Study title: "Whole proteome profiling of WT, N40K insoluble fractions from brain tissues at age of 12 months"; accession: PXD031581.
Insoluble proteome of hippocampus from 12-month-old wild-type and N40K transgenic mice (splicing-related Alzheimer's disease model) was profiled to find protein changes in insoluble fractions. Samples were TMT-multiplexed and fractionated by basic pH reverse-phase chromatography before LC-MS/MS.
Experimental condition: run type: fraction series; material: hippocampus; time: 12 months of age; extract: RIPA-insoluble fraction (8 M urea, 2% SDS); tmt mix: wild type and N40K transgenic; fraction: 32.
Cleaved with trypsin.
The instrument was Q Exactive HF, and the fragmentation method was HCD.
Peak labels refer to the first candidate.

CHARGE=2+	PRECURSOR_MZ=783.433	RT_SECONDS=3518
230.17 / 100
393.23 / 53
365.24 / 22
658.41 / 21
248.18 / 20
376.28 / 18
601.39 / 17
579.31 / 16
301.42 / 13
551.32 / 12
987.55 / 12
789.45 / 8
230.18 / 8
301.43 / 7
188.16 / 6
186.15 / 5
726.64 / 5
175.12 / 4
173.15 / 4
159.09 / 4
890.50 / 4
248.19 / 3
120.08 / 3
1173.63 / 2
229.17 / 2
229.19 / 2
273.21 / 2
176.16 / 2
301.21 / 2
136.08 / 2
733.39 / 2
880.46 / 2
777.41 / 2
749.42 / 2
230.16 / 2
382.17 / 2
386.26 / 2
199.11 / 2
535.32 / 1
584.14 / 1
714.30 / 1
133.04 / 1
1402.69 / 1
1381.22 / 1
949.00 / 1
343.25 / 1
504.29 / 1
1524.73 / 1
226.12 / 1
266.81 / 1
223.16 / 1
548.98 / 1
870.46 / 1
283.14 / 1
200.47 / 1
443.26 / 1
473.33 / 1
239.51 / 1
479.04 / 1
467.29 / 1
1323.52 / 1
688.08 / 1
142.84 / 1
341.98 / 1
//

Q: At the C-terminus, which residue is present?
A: K (lysine).

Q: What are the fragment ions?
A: y1 (376.28), y3 (601.39), y4 (658.41), y5 (789.45), y6 (890.50), y7 (987.55), y8 (1173.63), b1 (393.23), b2 (579.31), b4 (777.41), a1 (365.24), a2 (551.32), a4 (749.42), int. PT (199.11), int. PQ (226.12), int. GPQ (283.14), Y immonium (136.08), W immonium (159.09), tag ion (230.17)

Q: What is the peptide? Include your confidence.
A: [TMT6plex]-YWPTMGPQK[TMT6plex] [secure]

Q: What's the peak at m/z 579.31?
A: The peak at m/z 579.31 is assigned to b2, which represents the first 2 residues (YW), charge 1+.

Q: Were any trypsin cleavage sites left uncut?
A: No missed cleavages.

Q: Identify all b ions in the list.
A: b1, b2 and b4.

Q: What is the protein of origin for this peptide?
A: Beta-galactosidase (Glb1, P23780), residues 593 to 601.